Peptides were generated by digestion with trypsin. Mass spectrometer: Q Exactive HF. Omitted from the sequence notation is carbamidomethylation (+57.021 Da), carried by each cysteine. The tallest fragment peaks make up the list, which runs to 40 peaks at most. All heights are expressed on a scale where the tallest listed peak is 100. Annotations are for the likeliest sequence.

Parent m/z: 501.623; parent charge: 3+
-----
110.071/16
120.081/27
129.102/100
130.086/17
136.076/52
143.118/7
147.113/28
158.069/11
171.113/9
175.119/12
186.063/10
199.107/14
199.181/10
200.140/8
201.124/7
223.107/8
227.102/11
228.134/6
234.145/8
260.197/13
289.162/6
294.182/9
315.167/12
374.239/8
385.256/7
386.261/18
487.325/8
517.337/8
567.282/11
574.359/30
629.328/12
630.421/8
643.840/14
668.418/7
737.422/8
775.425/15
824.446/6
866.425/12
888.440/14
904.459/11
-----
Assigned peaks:
147.113  y1
260.197  y2
517.337  y4
630.421  y5
200.140  b2
629.328  b6
315.167  b6^2+
129.102  y1-H2O
130.086  y1-NH3
120.081  imm(F)
First choice: KAVENSPFLEKLK
Reliability: very high
Matched intensity: 39%
Bond coverage: 6 of 12
Stretches of unproven order: K1-A2, V3-S6, P7-F8, E10-K11